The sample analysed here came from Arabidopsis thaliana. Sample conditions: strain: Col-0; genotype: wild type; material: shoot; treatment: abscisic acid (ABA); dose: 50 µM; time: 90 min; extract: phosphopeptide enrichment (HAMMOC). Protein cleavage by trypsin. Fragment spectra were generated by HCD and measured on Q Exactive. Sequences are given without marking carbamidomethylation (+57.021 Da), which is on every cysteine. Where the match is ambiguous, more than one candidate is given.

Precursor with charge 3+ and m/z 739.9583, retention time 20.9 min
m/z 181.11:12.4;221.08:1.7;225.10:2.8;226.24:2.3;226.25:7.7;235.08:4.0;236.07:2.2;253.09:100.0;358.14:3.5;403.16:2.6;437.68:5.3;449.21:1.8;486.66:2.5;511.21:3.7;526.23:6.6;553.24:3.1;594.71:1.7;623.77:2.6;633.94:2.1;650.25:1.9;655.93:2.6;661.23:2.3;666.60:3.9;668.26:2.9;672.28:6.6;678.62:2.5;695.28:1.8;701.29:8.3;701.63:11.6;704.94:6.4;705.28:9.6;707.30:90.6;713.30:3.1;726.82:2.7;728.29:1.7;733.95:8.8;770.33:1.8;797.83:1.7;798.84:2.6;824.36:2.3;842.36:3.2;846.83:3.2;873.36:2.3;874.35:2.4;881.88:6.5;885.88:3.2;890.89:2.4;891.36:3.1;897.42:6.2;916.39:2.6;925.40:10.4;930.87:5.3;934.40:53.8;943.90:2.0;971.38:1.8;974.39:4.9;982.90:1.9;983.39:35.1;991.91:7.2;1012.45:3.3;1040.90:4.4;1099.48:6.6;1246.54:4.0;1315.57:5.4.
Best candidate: HDPSSGSHS(+79.97)FSDNTRPAHDS (very high, 99%)
Precursor error: +1.0 ppm
Explained intensity: 79%
Cleavages seen: 11 of 19
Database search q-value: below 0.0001
Order not fixed by the main ion series: P3-S7, N13-R15, P16-A17, D19-S20
Marked peaks:
- y2, 221.08
- y3, 358.14
- y5, 526.23
- y8, 897.42
- y8++, 449.21
- y9, 1012.45
- y10, 1099.48
- y11, 1246.54
- y11++, 623.77
- y18++, 983.39
- y18+++, 655.93
- y19++, 1040.90
- b2, 253.09
- b7, 668.26
- b8++, 403.16
- b9++, 486.66
- b12++, 661.23
- b15++, 846.83
- b17++, 930.87
- y12-H3PO4, 1315.57
- y13-H3PO4++, 726.82
- y14-H3PO4++, 770.33
- y15-H3PO4++, 798.84
- y16-H3PO4++, 842.36
- y17-H3PO4++, 885.88
- y18-H3PO4++, 934.40
- y18-H2O++, 974.39
- y19-H3PO4++, 991.91
- b2-H2O, 235.08
- b7-H2O, 650.25
- b9-H3PO4, 874.35
- b9-H3PO4++, 437.68
- b10-H3PO4++, 511.21
- b11-H2O++, 594.71
- b15-H3PO4++, 797.83
- b17-H3PO4++, 881.88
- a2, 225.10
- precursor-H3PO4+++, 707.30
- precursor-H2O+++, 733.95
- int. PSSGSH, 553.24